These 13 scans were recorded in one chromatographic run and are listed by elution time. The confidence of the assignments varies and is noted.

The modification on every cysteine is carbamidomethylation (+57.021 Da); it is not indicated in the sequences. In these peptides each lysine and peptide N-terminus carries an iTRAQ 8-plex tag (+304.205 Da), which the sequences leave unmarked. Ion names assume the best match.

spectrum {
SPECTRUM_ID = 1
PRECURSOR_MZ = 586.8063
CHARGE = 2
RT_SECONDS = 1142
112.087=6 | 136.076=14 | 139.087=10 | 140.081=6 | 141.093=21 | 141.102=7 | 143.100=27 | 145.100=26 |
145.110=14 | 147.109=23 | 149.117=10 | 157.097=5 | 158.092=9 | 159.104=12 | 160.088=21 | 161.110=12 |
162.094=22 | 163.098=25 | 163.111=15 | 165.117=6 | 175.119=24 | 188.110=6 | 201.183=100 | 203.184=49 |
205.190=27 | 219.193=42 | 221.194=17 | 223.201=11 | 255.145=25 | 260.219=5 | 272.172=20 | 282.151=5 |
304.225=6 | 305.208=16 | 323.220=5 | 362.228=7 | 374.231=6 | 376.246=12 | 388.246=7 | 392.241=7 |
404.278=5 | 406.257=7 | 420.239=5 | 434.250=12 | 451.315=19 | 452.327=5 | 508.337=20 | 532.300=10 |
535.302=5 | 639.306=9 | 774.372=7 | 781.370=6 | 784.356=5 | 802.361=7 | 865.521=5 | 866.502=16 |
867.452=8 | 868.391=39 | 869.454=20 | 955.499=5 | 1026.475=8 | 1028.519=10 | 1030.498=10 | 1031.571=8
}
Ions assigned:
175.119  y1
272.172  y2
781.370  y6
392.241  b1
639.306  b3
802.361  b4
158.092  y1-NH3
255.145  y2-NH3
784.356  b4-H2O
774.372  a4
112.087  immonium R-NH3
136.076  immonium Y
First choice: SCSYVPR
Estimated probability: 80%

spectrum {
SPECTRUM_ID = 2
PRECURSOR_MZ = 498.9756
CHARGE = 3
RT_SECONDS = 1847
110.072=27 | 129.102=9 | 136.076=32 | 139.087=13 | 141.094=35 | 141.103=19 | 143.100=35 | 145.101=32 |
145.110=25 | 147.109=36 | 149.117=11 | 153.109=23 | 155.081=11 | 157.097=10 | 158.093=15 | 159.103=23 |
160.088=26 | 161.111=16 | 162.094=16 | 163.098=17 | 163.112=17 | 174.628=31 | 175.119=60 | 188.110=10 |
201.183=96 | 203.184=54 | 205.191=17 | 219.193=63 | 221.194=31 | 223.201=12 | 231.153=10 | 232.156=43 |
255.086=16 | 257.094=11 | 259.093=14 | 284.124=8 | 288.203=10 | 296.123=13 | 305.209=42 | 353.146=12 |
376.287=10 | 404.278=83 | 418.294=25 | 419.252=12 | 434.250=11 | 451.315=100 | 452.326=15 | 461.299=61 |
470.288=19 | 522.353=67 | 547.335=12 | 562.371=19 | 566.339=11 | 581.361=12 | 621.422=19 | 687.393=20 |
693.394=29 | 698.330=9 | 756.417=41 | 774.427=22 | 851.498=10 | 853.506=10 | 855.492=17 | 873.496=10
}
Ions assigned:
451.315  y1
522.353  y2
621.422  y3
404.278  b1
461.299  b2
687.393  b4
774.427  b5
873.496  b6
756.417  b5-H2O
376.287  a1
284.124  internal GPE
305.209  whole tag
First choice: VGPESVVAK selected as M+1
Estimated probability: 99%
Formula: C53[13C]14H116N16[15N]2O19; Calculated monoisotopic mass: 1492.9075 Da; Share of listed intensity explained: 29%; Protein match: Tenascin-X (TNXB, P22105)

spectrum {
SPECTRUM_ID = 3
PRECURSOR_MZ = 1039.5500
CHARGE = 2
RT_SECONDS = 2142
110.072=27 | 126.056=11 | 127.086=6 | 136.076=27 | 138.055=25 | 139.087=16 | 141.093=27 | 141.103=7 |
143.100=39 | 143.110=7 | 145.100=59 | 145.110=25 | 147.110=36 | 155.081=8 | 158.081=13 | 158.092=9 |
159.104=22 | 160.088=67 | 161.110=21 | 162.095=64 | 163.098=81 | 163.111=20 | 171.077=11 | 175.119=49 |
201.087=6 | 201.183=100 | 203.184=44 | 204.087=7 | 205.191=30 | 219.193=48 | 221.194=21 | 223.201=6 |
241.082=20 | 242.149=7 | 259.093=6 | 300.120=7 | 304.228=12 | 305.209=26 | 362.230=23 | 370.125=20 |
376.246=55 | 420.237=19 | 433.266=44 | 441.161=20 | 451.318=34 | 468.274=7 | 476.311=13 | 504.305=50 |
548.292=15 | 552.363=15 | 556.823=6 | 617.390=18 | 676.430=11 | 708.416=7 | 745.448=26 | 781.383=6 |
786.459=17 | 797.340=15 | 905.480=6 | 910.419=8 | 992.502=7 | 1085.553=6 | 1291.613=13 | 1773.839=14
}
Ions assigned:
451.318  y1
552.363  y2
786.459  y4
1085.553  y7
376.246  b1
433.266  b2
504.305  b3
617.390  b4
745.448  b5
905.480  b6
992.502  b7
1291.613  b10
476.311  a3
242.149  internal GAL
136.076  immonium Y
305.209  whole tag
First choice: AGALQCSPSDAYTK selected as M+1
Estimated probability: 99%
Formula: C75[13C]14H145N23[15N]2O29S; Calculated monoisotopic mass: 2076.0771 Da; Share of listed intensity explained: 24%; Protein match: Talin-1 (TLN1, Q9Y490)

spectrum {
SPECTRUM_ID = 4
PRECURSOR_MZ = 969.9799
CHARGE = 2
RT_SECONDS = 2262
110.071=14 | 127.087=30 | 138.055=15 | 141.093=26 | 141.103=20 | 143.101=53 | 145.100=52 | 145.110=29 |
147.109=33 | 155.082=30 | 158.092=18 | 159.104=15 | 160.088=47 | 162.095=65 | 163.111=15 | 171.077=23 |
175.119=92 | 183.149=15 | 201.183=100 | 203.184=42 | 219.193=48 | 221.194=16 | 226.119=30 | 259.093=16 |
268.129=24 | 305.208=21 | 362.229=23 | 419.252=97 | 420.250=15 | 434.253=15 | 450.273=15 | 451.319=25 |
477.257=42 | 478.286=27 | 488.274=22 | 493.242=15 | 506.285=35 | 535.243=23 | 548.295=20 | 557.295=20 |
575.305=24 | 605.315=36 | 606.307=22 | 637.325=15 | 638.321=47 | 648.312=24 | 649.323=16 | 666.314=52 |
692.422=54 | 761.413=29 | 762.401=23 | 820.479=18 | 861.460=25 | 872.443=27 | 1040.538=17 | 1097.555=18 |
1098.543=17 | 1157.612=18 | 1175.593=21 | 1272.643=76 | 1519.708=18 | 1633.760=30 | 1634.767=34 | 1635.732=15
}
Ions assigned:
175.119  y1
535.243  y5
761.413  y7
1175.593  y11
1272.643  y12
1519.708  y14
419.252  b1
506.285  b2
666.314  b3
158.092  y1-NH3
872.443  y8-H2O
488.274  b2-H2O
648.312  b3-H2O
478.286  a2
638.321  a3
First choice: NSCPPTSELLGTSDR selected as M+1
Estimated probability: 99%
Formula: C72[13C]7H132N23[15N]O30S; Calculated monoisotopic mass: 1936.9467 Da; Share of listed intensity explained: 31%; Protein match: Glutathione peroxidase 3 (GPX3, P22352)

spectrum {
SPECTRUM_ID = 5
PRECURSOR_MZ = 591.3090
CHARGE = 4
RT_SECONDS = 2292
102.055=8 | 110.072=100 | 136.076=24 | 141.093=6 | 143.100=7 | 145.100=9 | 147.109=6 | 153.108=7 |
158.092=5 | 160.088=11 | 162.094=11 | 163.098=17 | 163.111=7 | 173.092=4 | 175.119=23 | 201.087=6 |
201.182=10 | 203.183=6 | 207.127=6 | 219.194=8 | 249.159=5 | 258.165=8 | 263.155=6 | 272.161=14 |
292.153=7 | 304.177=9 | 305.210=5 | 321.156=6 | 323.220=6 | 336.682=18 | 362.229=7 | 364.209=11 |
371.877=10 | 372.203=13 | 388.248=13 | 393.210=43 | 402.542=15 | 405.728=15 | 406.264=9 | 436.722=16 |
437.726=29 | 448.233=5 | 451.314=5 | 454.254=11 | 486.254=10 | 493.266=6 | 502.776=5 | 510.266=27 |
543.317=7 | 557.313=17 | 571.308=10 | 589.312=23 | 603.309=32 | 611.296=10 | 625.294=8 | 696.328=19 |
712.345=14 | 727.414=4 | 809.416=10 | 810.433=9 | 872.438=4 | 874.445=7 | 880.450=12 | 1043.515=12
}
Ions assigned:
175.119  y1
510.266  y4
625.294  y5
696.328  y6
809.416  y7
880.450  y8
1043.515  y9
727.414  b3
364.209  b3^2+
874.445  b4
437.726  b4^2+
292.153  b4^3+
486.254  b5^2+
603.309  b7^2+
402.542  b7^3+
158.092  y1-NH3
321.156  y2-NH3
173.092  internal TA
102.055  immonium E
110.072  immonium H
136.076  immonium Y
305.210  whole tag
First choice: RHEM(+15.99)PPHIYAIADTAYR selected as M+1
Estimated probability: 98%
Formula: C98[13C]7H161N30[15N]O29S; Calculated monoisotopic mass: 2360.2002 Da; Share of listed intensity explained: 47%; Protein match: Myosin-11 (MYH11, P35749)

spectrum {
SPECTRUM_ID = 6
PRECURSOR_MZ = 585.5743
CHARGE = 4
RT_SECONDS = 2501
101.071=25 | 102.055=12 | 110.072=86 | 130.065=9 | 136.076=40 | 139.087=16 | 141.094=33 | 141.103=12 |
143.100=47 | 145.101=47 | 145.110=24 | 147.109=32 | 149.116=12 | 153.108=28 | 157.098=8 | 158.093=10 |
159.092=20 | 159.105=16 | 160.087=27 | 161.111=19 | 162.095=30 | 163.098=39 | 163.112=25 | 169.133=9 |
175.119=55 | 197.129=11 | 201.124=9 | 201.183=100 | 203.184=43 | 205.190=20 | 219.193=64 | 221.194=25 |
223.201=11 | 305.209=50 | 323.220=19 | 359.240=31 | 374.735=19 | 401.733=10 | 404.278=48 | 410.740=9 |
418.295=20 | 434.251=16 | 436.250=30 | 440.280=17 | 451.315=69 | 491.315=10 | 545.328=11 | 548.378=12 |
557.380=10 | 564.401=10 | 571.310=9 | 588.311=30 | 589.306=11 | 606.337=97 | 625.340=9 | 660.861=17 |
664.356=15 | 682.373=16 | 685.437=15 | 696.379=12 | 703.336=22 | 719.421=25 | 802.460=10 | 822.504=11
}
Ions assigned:
175.119  y1
359.240  y3
588.311  y5
703.336  y6
625.340  y8^2+
660.861  y9^2+
696.379  y10^2+
404.278  b1
491.315  b2
606.337  b3
719.421  b4
158.093  y1-NH3
802.460  b5-H2O
101.071  immonium Q
305.209  whole tag
First choice: VSDLTQAANKN(+0.98)NDALR
Estimated probability: 90%
Formula: C84[13C]14H167N29[15N]2O34; Calculated monoisotopic mass: 2338.2702 Da; Share of listed intensity explained: 27%; Protein match: Desmin (DES, P17661)

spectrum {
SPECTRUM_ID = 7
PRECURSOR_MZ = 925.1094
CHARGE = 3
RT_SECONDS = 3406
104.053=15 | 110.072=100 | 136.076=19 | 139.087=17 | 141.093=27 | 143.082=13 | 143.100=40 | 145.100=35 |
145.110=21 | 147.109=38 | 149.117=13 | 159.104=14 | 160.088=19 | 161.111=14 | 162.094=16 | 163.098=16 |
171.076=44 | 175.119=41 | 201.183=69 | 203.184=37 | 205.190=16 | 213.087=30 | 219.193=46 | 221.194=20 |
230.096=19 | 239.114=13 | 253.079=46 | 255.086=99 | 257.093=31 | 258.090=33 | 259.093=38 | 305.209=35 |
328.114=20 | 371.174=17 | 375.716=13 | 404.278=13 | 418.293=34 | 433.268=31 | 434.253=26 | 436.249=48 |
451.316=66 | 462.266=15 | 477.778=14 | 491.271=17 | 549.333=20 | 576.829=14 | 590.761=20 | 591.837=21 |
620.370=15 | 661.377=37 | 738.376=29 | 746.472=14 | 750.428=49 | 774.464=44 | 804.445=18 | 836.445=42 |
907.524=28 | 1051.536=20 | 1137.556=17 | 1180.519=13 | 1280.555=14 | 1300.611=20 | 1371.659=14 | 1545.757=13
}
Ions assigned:
175.119  y1
462.266  y4
738.376  y6
1137.556  y10
1300.611  y11
1371.659  y12
436.249  b1
549.333  b2
620.370  b3
836.445  b5
328.114  internal DPD
104.053  immonium M
110.072  immonium H
136.076  immonium Y
305.209  whole tag
First choice: MIATDPDDTHAYNVADFESLSR selected as M+1
Estimated probability: 90%
Formula: C112[13C]7H182N31[15N]O42S; Calculated monoisotopic mass: 2771.3015 Da; Share of listed intensity explained: 25%; Protein match: Collagen alpha-1(XII) chain (COL12A1, Q99715)

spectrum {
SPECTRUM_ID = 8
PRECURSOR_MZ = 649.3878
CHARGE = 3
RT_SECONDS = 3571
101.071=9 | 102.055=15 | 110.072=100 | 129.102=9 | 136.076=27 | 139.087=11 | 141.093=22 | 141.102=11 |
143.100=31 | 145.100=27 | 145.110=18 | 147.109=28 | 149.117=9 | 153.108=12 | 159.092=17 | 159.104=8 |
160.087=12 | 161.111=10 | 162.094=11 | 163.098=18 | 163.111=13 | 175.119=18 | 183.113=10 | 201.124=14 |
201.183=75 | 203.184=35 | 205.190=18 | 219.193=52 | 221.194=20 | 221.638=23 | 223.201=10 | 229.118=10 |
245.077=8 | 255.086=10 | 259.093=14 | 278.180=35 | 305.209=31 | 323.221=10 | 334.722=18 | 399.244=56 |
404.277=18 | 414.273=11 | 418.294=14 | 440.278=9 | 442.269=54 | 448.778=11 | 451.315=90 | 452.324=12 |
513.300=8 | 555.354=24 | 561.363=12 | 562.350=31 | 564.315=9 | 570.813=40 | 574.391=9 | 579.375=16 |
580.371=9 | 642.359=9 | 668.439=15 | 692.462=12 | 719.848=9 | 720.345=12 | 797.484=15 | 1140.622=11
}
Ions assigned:
451.315  y1
579.375  y2
692.462  y3
442.269  b1
221.638  b1^2+
555.354  b2
278.180  b2^2+
668.439  b3
334.722  b3^2+
797.484  b4
399.244  b4^2+
448.778  b5^2+
513.300  b6^2+
1140.622  b7
570.813  b7^2+
561.363  y2-H2O
562.350  y2-NH3
414.273  a1
201.124  internal EV-CO
229.118  internal EV
245.077  internal ED
101.071  immonium Q
102.055  immonium E
110.072  immonium H
305.209  whole tag
First choice: HLLEVEDLLQK selected as M+1
Estimated probability: 99%
Formula: C74[13C]14H149N21[15N]2O25; Calculated monoisotopic mass: 1944.1505 Da; Share of listed intensity explained: 50%; Protein match: Spectrin beta chain, erythrocytic (SPTB, P11277)

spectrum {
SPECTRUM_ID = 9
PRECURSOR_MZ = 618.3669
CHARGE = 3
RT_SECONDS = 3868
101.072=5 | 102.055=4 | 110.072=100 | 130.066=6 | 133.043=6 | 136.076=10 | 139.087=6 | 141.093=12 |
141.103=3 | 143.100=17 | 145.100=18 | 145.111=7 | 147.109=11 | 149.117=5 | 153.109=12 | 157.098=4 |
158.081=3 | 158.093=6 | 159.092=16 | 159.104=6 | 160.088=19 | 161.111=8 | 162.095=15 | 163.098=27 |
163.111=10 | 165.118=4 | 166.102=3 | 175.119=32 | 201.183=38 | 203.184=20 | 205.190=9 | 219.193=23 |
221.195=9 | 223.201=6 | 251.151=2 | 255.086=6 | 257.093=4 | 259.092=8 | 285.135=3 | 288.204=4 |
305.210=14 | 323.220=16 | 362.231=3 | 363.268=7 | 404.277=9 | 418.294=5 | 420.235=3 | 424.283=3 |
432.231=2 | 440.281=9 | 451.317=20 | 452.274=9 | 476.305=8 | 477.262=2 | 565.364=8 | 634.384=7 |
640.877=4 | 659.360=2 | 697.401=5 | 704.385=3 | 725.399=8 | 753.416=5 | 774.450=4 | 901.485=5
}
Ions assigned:
175.119  y1
659.360  y5
901.485  y7
404.277  b1
476.305  b3^2+
640.877  b6^2+
158.093  y1-NH3
102.055  immonium E
110.072  immonium H
305.210  whole tag
First choice: VKDLESLFHR selected as M+1
Estimated probability: 45%

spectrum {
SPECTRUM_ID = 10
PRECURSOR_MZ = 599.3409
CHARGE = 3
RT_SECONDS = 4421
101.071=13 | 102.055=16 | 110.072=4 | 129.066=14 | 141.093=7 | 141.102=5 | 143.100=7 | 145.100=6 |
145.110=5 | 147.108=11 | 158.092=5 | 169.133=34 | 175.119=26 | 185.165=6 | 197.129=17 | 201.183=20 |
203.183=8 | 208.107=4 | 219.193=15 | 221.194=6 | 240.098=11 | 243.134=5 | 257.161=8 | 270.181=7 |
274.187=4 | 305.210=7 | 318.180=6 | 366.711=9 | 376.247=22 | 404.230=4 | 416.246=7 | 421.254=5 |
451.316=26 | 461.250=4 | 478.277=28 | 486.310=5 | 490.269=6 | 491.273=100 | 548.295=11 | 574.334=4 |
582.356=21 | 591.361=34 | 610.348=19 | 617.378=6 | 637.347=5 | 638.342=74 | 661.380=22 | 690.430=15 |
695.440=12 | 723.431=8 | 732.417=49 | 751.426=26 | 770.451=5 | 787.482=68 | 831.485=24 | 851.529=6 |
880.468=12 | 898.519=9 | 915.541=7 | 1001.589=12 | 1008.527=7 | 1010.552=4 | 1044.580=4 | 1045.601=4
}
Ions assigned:
175.119  y1
274.187  y2
421.254  y3
478.277  y4
591.361  y5
690.430  y6
787.482  y7
915.541  y8
1044.580  y9
376.247  b1
491.273  b2
638.342  b3
751.426  b4
880.468  b5
1008.527  b6
158.092  y1-NH3
257.161  y2-NH3
404.230  y3-NH3
461.250  y4-NH3
574.334  y5-NH3
770.451  y7-NH3
898.519  y8-NH3
610.348  a3
723.431  a4
169.133  internal PV-CO
197.129  internal PV
243.134  internal LE
270.181  internal VLG
318.180  internal LGF
101.071  immonium Q
102.055  immonium E
305.210  whole tag
First choice: ADFLEQPVLGFVR selected as M+1
Estimated probability: 99%
Formula: C77[13C]7H131N20[15N]O22; Calculated monoisotopic mass: 1793.9983 Da; Share of listed intensity explained: 63%; Protein match: Band 3 anion transport protein (SLC4A1, P02730)

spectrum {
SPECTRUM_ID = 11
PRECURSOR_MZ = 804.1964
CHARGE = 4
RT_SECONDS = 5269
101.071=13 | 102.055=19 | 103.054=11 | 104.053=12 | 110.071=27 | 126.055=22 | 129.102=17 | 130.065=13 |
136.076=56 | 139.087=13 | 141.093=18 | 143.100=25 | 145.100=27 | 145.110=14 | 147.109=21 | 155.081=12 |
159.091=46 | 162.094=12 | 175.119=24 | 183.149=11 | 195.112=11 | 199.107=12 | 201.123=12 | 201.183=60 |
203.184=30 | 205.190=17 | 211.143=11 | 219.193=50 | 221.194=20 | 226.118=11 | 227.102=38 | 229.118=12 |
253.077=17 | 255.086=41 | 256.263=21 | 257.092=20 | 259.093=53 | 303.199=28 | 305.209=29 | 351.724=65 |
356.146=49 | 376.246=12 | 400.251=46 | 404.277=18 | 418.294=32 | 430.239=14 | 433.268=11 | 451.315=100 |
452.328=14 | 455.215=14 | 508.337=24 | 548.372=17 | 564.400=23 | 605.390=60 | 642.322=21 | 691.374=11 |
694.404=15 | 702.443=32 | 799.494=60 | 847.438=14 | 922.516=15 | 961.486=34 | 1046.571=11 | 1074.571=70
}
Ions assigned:
451.315  y1
508.337  y2
605.390  y3
303.199  y3^2+
702.443  y4
351.724  y4^2+
799.494  y5
400.251  y5^2+
433.268  b1
847.438  b5
961.486  b7
1074.571  b8
1046.571  a8
356.146  internal PEE
455.215  internal PEEV
101.071  immonium Q
102.055  immonium E
305.209  whole tag
First choice: QEGLDGGLPEEVLFGNLDLLPPPGK selected as M+1
Estimated probability: 85%
Formula: C132[13C]14H234N34[15N]2O44; Calculated monoisotopic mass: 3211.7590 Da; Share of listed intensity explained: 40%; Protein match: Cell cycle and apoptosis regulator protein 2 (CCAR2, Q8N163)

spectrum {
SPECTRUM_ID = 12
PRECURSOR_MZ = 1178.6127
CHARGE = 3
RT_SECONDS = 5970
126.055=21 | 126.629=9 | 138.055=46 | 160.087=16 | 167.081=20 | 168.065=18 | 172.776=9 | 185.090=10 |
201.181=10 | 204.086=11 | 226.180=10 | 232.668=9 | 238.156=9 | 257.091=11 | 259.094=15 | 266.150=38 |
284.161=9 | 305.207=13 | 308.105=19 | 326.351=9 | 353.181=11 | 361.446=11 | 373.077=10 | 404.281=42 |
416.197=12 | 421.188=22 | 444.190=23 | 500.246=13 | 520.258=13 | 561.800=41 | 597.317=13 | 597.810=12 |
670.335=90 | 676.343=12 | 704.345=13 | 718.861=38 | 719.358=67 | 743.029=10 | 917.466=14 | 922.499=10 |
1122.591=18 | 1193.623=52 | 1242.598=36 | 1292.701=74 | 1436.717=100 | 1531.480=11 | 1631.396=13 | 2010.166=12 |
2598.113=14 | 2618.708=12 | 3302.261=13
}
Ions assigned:
1242.598  y11
670.335  y12^2+
1436.717  y13
718.861  y13^2+
404.281  b1
922.499  b7
1122.591  b9
1193.623  b10
1292.701  b11
167.081  internal PS-H2O
185.090  internal PS
266.150  internal VPS-H2O
284.161  internal VPS
308.105  internal CF
421.188  internal CFL
444.190  internal PSVC
520.258  internal VCFL
704.345  internal PSVCFL
719.358  y13^2+ 13C
First choice: VLSSSGSEAAVPSVCFLVPPPNQEAQEAVTR selected as M+3
Estimated probability: 90%
Formula: C146[13C]7H248N41[15N]O51S; Calculated monoisotopic mass: 3529.8030 Da; Share of listed intensity explained: 61%; Protein match: Plectin (PLEC, Q15149)

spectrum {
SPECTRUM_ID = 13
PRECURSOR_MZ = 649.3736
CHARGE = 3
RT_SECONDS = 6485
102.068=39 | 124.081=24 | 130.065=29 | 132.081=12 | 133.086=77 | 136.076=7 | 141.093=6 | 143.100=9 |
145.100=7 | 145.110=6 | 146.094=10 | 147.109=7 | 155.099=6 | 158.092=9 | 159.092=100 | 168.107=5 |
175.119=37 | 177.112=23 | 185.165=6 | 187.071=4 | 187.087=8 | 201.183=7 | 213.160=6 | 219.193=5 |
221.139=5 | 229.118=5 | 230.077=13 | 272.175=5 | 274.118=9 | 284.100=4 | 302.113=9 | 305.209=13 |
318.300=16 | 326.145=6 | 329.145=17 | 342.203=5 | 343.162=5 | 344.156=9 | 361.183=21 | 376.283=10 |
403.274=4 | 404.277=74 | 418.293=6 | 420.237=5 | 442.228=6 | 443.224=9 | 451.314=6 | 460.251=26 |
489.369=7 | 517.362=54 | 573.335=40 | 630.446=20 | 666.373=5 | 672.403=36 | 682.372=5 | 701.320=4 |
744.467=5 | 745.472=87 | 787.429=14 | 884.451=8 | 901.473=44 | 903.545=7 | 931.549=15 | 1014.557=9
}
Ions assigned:
175.119  y1
361.183  y3
460.251  y4
573.335  y5
672.403  y6
787.429  y7
901.473  y8
1014.557  y9
404.277  b1
517.362  b2
630.446  b3
745.472  b4
931.549  b5
158.092  y1-NH3
344.156  y3-NH3
443.224  y4-NH3
884.451  y8-NH3
376.283  a1
489.369  a2
185.165  internal VL-CO
187.071  internal GE
213.160  internal VL
229.118  internal ID
230.077  internal ND
274.118  internal DW-CO
302.113  internal DW
329.145  internal NDV
342.203  internal LID
343.162  internal IND
442.228  internal INDV
159.092  immonium W
First choice: VLIDWINDVLVGER selected as M+1
Estimated probability: 99%
Formula: C82[13C]7H145N22[15N]O25; Calculated monoisotopic mass: 1944.0987 Da; Share of listed intensity explained: 65%; Protein match: Alpha-parvin (PARVA, Q9NVD7)

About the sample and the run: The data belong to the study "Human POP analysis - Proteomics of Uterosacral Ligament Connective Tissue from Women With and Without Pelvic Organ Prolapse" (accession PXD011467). Taxonomy: Homo sapiens. Experimental condition: material: uterosacral ligament connective tissue. Enzyme used for proteolysis: trypsin. The mass spectrometer was Q Exactive.